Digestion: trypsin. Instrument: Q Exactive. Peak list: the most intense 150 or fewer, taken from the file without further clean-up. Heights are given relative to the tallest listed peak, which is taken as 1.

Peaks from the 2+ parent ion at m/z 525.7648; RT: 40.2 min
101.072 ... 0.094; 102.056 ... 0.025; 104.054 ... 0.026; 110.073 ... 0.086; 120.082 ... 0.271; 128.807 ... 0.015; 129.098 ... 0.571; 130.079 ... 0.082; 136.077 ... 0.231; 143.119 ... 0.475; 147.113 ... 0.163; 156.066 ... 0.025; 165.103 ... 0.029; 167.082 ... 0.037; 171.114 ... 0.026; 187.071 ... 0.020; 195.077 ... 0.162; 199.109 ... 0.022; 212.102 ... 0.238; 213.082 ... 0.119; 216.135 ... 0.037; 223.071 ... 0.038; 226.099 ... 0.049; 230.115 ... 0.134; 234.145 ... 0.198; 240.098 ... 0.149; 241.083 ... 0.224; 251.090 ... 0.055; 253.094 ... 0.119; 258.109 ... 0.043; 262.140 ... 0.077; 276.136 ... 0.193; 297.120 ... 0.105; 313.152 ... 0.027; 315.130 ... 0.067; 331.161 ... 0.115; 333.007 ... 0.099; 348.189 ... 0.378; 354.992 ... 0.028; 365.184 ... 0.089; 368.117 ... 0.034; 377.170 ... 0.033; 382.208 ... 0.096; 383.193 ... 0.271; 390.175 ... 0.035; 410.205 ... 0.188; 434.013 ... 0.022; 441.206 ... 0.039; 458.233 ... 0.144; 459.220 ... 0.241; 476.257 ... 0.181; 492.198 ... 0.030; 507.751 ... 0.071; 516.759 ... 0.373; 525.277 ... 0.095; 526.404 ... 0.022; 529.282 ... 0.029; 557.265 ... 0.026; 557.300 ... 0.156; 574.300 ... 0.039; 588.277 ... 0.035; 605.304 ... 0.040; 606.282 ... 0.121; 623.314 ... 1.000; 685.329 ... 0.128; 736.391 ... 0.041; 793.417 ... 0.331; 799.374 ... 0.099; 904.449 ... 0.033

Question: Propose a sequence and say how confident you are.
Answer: QEGIFQNSK
Posterior probability: 0.99

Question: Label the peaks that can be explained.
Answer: 101.072 -> a1, 102.056 -> immonium E, 120.082 -> immonium F, 143.119 -> int. GI-CO, 147.113 -> y1, 171.114 -> int. GI, 187.071 -> int. EG, 216.135 -> y2-H2O, 230.115 -> a2, 234.145 -> y2, 240.098 -> b2-H2O, 241.083 -> b2-NH3, 258.109 -> b2, 276.136 -> int. FQ, 297.120 -> b3-H2O, 315.130 -> b3, 331.161 -> y3-NH3, 348.189 -> y3, 390.175 -> int. FQN, 410.205 -> b4-H2O, 458.233 -> y4-H2O, 459.220 -> y4-NH3, 516.759 -> precursor-H2O²⁺, 557.265 -> b5-H2O, 605.304 -> y5-H2O, 606.282 -> y5-NH3, 623.314 -> y5, 685.329 -> b6-H2O, 736.391 -> y6, 793.417 -> y7, 799.374 -> b7-H2O, 904.449 -> y8-H2O

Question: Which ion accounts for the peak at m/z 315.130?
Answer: m/z 315.130 is labelled b3, which refers to the first 3 residues (QEG), charge 1+.

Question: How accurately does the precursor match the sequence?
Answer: +0.8 ppm, based on a calculated m/z of 525.7644.

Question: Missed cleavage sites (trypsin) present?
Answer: Missed sites: 0.

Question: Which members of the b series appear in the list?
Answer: b2 and b3.